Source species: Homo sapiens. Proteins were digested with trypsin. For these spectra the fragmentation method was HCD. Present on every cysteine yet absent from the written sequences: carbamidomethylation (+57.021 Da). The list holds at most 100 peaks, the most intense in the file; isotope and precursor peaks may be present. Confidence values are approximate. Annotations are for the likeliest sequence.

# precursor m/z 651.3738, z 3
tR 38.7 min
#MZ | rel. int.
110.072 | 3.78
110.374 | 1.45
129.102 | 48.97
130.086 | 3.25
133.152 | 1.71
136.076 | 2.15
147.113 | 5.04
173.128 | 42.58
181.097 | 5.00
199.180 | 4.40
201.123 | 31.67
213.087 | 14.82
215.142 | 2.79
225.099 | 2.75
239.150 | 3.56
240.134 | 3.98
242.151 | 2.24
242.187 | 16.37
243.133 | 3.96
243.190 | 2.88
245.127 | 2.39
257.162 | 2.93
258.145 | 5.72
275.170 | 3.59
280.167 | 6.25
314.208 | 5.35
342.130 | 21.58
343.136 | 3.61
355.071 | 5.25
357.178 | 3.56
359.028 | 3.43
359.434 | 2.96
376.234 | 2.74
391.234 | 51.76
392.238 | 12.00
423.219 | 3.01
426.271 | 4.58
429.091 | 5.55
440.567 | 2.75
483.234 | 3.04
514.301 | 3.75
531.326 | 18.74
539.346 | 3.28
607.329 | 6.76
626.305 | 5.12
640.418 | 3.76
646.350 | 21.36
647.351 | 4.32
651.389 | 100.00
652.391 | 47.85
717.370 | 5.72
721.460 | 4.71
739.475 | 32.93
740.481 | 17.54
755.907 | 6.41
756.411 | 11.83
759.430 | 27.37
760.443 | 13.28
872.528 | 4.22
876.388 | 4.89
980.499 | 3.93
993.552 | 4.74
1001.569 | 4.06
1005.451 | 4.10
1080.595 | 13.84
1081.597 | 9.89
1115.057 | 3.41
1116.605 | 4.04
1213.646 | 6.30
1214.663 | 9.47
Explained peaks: 147.113 (y_1 +K), 275.170 (y_2 +Q), 531.326 (y_4 +QK), 646.350 (y_5 +D), 759.430 (y_6 +I), 872.528 (y_7 +I), 1001.569 (y_8 +E), 1116.605 (y_9 +D), 1213.646 (y_10 +P), 607.329 (y_10++), 755.907 (y_13++ +PTV), 201.123 (b_2 +SI), 314.208 (b_3 +I), 539.346 (b_5 +KP), 739.475 (b_7 +TV), 1080.595 (b_10 +PDE), 129.102 (y_1-H2O), 130.086 (y_1-NH3), 257.162 (y_2-H2O), 258.145 (y_2-NH3), 514.301 (y_4-NH3), 721.460 (b_7-H2O), 173.128 (a_2), 213.087 (internal PD), 242.187 (internal IK), 243.133 (internal EI), 342.130 (internal PDE), 357.178 (internal IDQ), 426.271 (internal KPTV), 243.190 (internal IK iso1), 343.136 (internal PDE iso1), 647.351 (y_5 iso1), 740.481 (b_7 iso1), 1081.597 (b_10 iso1)
ID: SIIKPTVPDEIIDQKQK
ID confidence: very high, 99%
Not ruled out: none found
Modified residues: none; Molecular formula: C87H150N22O28; Calculated mass: 1951.0990 Da; Error: +0.3 ppm; Bonds covered: 13 of 16; Residues the ladder does not order: S1-I2, T6-V7, Q14-K15